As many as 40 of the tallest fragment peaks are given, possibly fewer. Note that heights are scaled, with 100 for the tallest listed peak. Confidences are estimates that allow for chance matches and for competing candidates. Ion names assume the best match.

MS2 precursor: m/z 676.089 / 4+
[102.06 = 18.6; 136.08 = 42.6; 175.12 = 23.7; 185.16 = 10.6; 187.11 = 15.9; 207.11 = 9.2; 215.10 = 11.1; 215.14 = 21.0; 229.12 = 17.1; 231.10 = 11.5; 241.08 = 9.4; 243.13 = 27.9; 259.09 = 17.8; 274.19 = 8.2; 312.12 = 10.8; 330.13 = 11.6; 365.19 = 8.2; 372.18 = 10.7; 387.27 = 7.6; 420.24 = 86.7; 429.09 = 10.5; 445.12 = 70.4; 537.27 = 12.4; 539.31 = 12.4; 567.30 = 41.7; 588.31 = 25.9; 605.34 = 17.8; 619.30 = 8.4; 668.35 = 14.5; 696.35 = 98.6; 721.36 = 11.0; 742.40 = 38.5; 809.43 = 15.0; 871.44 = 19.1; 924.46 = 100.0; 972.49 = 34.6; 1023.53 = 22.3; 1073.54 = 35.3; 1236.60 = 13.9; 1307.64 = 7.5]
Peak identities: y_1 = 175.12; y_2 = 274.19; y_3 = 387.27; y_4 = 605.34; y_5 = 742.40; y_6 = 871.44; y_7 = 972.49; y_8 = 1073.54; y_8^2+ = 537.27; y_9 = 1236.60; y_10 = 1307.64; b_1 = 420.24; b_2 = 567.30; b_3 = 696.35; b_4 = 809.43; b_5 = 924.46; b_6 = 1023.53; y_4-17 = 588.31; a_2 = 539.31; a_3 = 668.35; DV-28 internal = 187.11; DV internal = 215.10; EL-28 internal = 215.14; LD internal = 229.12; TE internal = 231.10; EE-18 internal = 241.08; EL internal = 243.13; EE internal = 259.09; EEA-18 internal = 312.12; EEA internal = 330.13; LEE internal = 372.18; immonium E = 102.06; immonium Y = 136.08
Interpretation: (+304.21)-DFELDVLEEAYTTEHW(+31.99)LVR, 0.90
PTMs: an iTRAQ 8-plex tag on the N-terminus and dioxidation on W16 | Theoretical neutral mass: 2700.3226 Da | Explained intensity: 87% | Precursor neutral mass: 2700.327 Da | Stretches of unproven order: L7-E9

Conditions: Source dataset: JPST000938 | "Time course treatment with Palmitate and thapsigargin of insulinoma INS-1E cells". In terms of species, the sample is from Rattus rattus. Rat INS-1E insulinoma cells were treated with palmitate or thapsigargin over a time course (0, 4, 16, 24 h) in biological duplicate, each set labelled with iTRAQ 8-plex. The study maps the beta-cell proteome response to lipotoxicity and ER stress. Recorded for this sample: material: INS-1E insulinoma cells; strain: INS-1E. The peptides result from digestion with trypsin. Which instrument and fragmentation? LTQ Orbitrap Velos and HCD.